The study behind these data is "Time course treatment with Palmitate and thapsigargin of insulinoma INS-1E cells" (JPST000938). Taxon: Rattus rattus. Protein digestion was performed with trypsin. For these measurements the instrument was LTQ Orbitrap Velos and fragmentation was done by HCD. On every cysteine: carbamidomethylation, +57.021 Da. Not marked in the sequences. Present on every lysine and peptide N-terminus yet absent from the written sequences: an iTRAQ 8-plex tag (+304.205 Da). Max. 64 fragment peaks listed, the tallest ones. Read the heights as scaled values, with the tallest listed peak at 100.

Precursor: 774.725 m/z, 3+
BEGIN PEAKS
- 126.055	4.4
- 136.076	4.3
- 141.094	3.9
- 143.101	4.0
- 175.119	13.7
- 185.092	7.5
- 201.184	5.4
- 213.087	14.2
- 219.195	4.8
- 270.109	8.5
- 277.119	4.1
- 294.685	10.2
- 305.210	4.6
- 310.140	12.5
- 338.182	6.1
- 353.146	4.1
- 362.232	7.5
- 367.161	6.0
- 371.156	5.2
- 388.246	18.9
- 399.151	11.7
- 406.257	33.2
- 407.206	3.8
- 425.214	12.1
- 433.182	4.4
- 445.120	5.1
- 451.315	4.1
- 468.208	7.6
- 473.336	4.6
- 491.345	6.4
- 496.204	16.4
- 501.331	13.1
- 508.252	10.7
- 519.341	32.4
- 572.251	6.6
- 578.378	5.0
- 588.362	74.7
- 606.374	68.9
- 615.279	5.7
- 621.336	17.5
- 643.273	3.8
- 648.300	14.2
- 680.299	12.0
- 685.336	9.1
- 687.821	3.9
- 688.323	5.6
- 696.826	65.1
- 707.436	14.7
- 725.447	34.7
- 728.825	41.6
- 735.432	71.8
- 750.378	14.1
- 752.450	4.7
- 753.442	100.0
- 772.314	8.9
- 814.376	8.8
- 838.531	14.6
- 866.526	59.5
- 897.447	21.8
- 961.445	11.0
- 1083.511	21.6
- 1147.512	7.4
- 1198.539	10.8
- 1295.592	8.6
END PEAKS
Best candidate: TISFIPPDGEFELM[+15.9949]SYR
Conf.: high
Other candidates: none
Modifications: oxidation on M14
Intensity explained: 87%
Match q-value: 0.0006
Protein match: AP-1 complex subunit mu-1 (Ap1m1, Q32Q06)
Residues: 252-268
Measured neutral mass: 2321.153 Da
Residues whose order the peaks leave open: P7-D8, G9-E10
Fragment annotation: imm(Y) at 136.076 | y1 at 175.119 | internal PD-CO at 185.092 | internal PD at 213.087 | internal PDG at 270.109 | internal EF at 277.119 | tag ion at 305.210 | internal PPD at 310.140 | y2 at 338.182 | internal PPDG at 367.161 | internal PDGE at 399.151 | b1 at 406.257 | y3-H2O at 407.206 | y3 at 425.214 | a2 at 491.345 | internal PPDGE at 496.204 | b2-H2O at 501.331 | y4-CH4SO at 508.252 | b2 at 519.341 | y4 at 572.251 | a3 at 578.378 | b3-H2O at 588.362 | b3 at 606.374 | y5-CH4SO at 621.336 | internal PPDGEF at 643.273 | y11-CH4SO(2+) at 648.300 | y11(2+) at 680.299 | y5 at 685.336 | y12-CH4SO(2+) at 696.826 | a4 at 725.447 | y12(2+) at 728.825 | b4-H2O at 735.432 | y6-CH4SO at 750.378 | b4 at 753.442 | y6 at 814.376 | a5 at 838.531 | b5 at 866.526 | y7-CH4SO at 897.447 | y7 at 961.445 | y9-CH4SO at 1083.511 | y9 at 1147.512 | y10-CH4SO at 1198.539 | y11-CH4SO at 1295.592